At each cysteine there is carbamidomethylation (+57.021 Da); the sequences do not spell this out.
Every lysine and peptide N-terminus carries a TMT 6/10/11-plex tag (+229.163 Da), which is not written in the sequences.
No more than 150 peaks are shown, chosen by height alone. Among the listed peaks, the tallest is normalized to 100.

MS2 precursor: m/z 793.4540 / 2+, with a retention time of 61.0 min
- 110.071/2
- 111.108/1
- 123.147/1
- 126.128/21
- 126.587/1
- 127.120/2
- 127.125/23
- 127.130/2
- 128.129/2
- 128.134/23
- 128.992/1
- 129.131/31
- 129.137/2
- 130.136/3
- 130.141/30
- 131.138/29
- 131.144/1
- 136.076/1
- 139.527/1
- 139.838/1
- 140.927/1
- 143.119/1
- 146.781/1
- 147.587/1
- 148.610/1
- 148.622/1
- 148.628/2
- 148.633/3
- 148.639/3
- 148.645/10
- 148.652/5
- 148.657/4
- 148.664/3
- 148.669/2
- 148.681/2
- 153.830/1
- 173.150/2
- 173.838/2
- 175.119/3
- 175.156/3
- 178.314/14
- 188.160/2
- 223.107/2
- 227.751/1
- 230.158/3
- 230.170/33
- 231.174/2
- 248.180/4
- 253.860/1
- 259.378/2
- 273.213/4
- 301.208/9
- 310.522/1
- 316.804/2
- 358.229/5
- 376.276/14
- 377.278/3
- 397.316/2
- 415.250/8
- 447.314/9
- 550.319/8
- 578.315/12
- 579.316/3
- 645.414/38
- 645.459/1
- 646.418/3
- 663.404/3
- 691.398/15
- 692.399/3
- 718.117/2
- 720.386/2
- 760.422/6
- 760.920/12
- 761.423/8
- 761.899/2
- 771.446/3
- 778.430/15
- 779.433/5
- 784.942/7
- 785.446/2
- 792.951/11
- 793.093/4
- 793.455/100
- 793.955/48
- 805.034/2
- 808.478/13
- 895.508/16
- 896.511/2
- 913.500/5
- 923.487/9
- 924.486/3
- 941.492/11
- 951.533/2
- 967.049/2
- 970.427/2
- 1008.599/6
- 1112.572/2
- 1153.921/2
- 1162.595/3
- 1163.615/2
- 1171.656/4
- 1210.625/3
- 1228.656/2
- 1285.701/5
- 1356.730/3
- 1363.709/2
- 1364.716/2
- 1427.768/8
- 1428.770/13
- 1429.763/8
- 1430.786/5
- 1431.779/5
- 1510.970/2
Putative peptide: ANYLSYPTAK
Estimated confidence: 99%
PTMs: only the fixed ones
Calculated monoisotopic mass: 1584.8917 Da
Mass error: +1.1 ppm
Backbone bonds with an ion: 8 of 9
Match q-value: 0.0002
Observed mass: 1584.893 Da
Peak annotations: {"126.128": "reporter", "127.120": "reporter", "127.125": "reporter", "127.130": "reporter", "128.129": "reporter", "128.134": "reporter", "129.131": "reporter", "129.137": "reporter", "130.136": "reporter", "130.141": "reporter", "131.138": "reporter", "131.144": "reporter", "136.076": "Y immonium", "230.170": "tag ion", "231.174": "tag ion isotope", "273.213": "a1", "301.208": "b1", "376.276": "y1", "377.278": "y1 isotope", "415.250": "b2", "447.314": "y2", "550.319": "a3", "578.315": "b3", "579.316": "b3 isotope", "645.414": "y4", "646.418": "y4 isotope", "663.404": "a4", "691.398": "b4", "692.399": "b4 isotope", "760.422": "b5-H2O", "778.430": "b5", "779.433": "b5 isotope", "784.942": "p-NH3++", "785.446": "p-NH3++ isotope", "793.455": "p++", "793.955": "p++ isotope", "808.478": "y5", "895.508": "y6", "896.511": "y6 isotope", "913.500": "a6", "923.487": "b6-H2O", "924.486": "b6-H2O isotope", "941.492": "b6", "1008.599": "y7", "1171.656": "y8", "1210.625": "b9", "1285.701": "y9"}

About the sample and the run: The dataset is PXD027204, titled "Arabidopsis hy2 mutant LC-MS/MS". The sample was obtained from Arabidopsis thaliana. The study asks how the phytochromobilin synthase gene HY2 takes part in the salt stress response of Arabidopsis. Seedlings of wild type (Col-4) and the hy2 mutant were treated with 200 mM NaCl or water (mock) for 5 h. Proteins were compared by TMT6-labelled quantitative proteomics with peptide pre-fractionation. Recorded for this sample: strain: Col-4; material: seedlings; genotype: wild type; medium: half-strength Murashige and Skoog, 1% sucrose, agar; fraction: 5. enzyme=trypsin. Instrument: Orbitrap Fusion Lumos, HCD.